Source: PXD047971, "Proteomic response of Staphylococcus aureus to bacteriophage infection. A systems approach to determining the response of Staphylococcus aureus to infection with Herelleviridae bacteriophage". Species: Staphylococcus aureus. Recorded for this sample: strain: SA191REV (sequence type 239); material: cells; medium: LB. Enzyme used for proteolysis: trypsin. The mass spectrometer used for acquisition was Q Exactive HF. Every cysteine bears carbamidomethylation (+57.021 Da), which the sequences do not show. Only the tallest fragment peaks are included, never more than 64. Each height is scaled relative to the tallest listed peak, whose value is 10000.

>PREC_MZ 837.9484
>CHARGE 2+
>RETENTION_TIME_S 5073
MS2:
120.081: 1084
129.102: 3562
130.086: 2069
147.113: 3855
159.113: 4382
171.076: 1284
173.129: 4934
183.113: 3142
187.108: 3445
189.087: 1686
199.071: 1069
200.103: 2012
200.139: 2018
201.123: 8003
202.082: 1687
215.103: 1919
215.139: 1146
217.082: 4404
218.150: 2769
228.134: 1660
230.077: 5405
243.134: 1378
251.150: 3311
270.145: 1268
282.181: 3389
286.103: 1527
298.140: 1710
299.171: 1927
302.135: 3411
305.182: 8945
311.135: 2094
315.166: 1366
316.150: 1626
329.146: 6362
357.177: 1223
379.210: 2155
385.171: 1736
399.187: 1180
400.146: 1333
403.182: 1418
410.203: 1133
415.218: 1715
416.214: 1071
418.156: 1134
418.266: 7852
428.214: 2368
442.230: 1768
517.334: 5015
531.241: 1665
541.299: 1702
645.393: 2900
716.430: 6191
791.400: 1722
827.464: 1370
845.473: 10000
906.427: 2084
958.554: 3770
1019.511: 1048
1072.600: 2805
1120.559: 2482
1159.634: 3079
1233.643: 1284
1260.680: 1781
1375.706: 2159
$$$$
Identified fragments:
147.11: y1+ +K
218.15: y2+ +A
305.18: y3+ +S
418.27: y4+ +L
517.33: y5+ +V
645.39: y6+ +Q
716.43: y7+ +A
845.47: y8+ +E
958.55: y9+ +I
1072.60: y10+ +N
1159.63: y11+ +S
1260.68: y12+ +T
1375.71: y13+ +D
201.12: b2+ +LS
415.22: b4+ +VD
129.10: y1-H2O+
130.09: y1-NH3+
200.14: y2-H2O+
827.46: y8-H2O+
183.11: b2-H2O+
282.18: b3-H2O+
173.13: a2+
159.11: internal SV-CO
171.08: internal TS-H2O
187.11: internal SV
189.09: internal TS
199.07: internal DT-H2O
200.10: internal AQ
202.08: internal SN
215.10: internal VD
215.14: internal IE-CO
217.08: internal DT
228.13: internal NI
243.13: internal IE
298.14: internal VDT-H2O
299.17: internal AQV
302.14: internal SVD
315.17: internal SNI
316.15: internal VDT
357.18: internal NIE
403.18: internal SVDT
416.21: internal TSNI
418.16: internal DTSN
428.21: internal NIEA
Candidate sequences:
  LSVDTSNIEAQVLSAK - almost certain, 99%
Mods: none; Theoretical neutral mass: 1673.8836 Da; Precursor mass error: -0.8 ppm; Bond coverage: 14 of 15; Order taken from the database: L1-S2
Likely co-fragmented peptide: DNVLLTIDTSGSGLNR, 2+, precursor 837.94. Ions: b2+ 230.08, b3+ 329.15, b4+ 442.23, y8+ 791.40, y9+ 906.43, y10+ 1019.51, y11+ 1120.56, y12+ 1233.64